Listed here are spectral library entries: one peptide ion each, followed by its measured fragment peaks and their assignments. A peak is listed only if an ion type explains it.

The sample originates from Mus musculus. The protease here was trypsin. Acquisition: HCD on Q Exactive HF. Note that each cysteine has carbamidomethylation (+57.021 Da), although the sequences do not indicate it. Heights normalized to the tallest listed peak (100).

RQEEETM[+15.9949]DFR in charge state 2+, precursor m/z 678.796
1035.406(16) = b8
971.407(33) = b8-CH4SO
672.294(4) = b5
670.285(6) = p-NH3²⁺
669.793(7) = p-H2O²⁺
646.797(100) = p-CH4SO²⁺
543.254(2) = b4
414.209(2) = b3
322.188(67) = y2
305.161(3) = y2-NH3
175.119(10) = y1
158.092(2) = y1-NH3
157.108(4) = y1-H2O
120.081(4) = immonium F
Match confidence: secure

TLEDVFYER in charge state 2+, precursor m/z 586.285
957.431(35) = y7
828.389(16) = y6
713.362(16) = y5
614.293(16) = y4
467.225(7) = y3
243.134(5) = internal LE
215.139(29) = b2
197.129(4) = b2-H2O
187.144(100) = a2
175.119(21) = y1
136.076(22) = immonium Y
120.081(37) = immonium F
102.055(7) = immonium E
Match confidence: secure

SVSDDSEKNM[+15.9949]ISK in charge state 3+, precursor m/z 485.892
736.402(4) = y6
635.285(46) = y11²⁺
626.281(5) = y11-H2O²⁺
608.312(4) = y5
603.287(27) = y11-CH4SO²⁺
591.770(4) = y10²⁺
534.256(9) = y9²⁺
502.259(5) = y9-CH4SO²⁺
476.745(12) = y8²⁺
318.093(5) = internal SDD
234.145(14) = y2
216.135(3) = y2-H2O
203.066(7) = internal SD
187.108(15) = b2
175.072(4) = internal SD-CO
159.113(100) = a2
147.113(19) = y1
130.087(9) = y1-NH3
129.102(26) = y1-H2O
102.056(4) = immonium E
Match confidence: secure

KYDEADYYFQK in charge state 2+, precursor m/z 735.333
1341.567(22) = y10
1178.500(23) = y9
1048.425(17) = b8
748.367(14) = y5
422.240(19) = y3
258.145(16) = y2-NH3
147.113(27) = y1
136.076(37) = immonium Y
130.086(15) = y1-NH3
129.102(100) = y1-H2O
120.081(31) = immonium F
101.071(15) = immonium Q
Match confidence: secure